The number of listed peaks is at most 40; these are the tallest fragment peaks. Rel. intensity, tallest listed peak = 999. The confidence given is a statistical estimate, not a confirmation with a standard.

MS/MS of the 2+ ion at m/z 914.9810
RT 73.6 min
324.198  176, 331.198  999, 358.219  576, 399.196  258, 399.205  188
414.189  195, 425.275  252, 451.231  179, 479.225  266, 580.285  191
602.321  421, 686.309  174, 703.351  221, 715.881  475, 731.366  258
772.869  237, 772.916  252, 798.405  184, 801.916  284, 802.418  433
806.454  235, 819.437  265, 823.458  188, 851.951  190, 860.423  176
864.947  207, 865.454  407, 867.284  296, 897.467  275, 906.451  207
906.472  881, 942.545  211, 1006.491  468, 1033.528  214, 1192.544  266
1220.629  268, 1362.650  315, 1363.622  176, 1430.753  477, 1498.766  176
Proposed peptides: {"INGNPITIFQERDPSK": "almost certain, 99%"}
Calculated mass: 1827.9479 Da; Precursor mass error: -0.3 ppm; Protein match: Glyceraldehyde-3-phosphate dehydrogenase (GAPDH, P04406); Position in protein: 69-84; Cleavage: one end was not made by the enzyme
Explained peaks: 331.198 [y3] | 602.321 [y5] | 731.366 [y6] | 1006.491 [y8] | 1220.629 [y10] | 1430.753 [y12] | 715.881 [y12(2+)] | 772.916 [y13(2+)] | 399.196 [b4] | 823.458 [b8] | 1498.766 [b13] | 798.405 [b14(2+)] | 479.225 [b5-NH3] | 806.454 [b8-NH3] | 906.472 [precursor-NH3(2+)] | 425.275 [internal PITI]

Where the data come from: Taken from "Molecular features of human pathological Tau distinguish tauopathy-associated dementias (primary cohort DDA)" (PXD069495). The sample was sourced from Homo sapiens. Conditions of this sample: material: cerebral cortex; clinical group: chronic traumatic encephalopathy; extract: sarkosyl-insoluble fraction. For digestion, trypsin was used. Instrument of acquisition: timsTOF Pro.